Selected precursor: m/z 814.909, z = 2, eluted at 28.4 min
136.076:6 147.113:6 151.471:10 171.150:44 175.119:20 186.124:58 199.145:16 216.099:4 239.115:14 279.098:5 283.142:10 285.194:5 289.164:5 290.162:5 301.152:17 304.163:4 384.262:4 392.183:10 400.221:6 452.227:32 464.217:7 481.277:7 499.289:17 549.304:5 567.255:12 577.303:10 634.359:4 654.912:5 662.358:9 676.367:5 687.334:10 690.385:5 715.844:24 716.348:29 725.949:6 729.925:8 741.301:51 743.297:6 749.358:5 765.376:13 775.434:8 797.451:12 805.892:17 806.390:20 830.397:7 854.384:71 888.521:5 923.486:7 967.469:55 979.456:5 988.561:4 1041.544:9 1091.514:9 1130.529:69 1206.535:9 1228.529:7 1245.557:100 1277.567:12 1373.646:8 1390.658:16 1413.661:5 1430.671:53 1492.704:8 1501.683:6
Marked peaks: 175.12 = y1, 289.16 = y2, 452.23 = y3, 567.26 = y4, 741.30 = y5, 854.38 = y6, 967.47 = y7, 1130.53 = y8, 1245.56 = y9, 1373.65 = y10, 687.33 = y10^2, 1430.67 = y11, 715.84 = y11^2, 765.38 = y12^2, 199.15 = b2, 384.26 = b4, 499.29 = b5, 662.36 = b6, 775.43 = b7, 888.52 = b8, 1228.53 = y9-NH3, 1413.66 = y11-NH3, 481.28 = b5-H2O, 171.15 = a2, 634.36 = a6, 806.39 = precursor-NH3^2, 186.12 = int. GK, 279.10 = int. DY, 285.19 = int. VGK, 301.15 = int. GKD, 392.18 = int. DYL, 400.22 = int. VGKD, 464.22 = int. GKDY, 136.08 = Y immonium, 716.35 = y11^2 isotope
Top candidate: VVGKDYLLC(+71.04)DYNR, probability 90%
Modifications: propionamide on C9
Formula: C72H113N19O22S
Theoretical neutral mass: 1627.8028 Da
Share of listed intensity explained: 78%
Taxon: Homo sapiens
Residues the ladder does not order: none

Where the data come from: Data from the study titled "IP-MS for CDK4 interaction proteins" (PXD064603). The biological source of the sample is Homo sapiens. Flag immunoprecipitation-mass spectrometry was used to find proteins that interact with CDK4, seeking deubiquitinases that control CDK4 stability. HEK-293T cells were transfected with Flag-tagged CDK4 or an empty Flag vector and the anti-Flag pull-downs were compared. Digestion enzyme: trypsin. How were the spectra acquired? On Orbitrap Fusion Lumos, using HCD.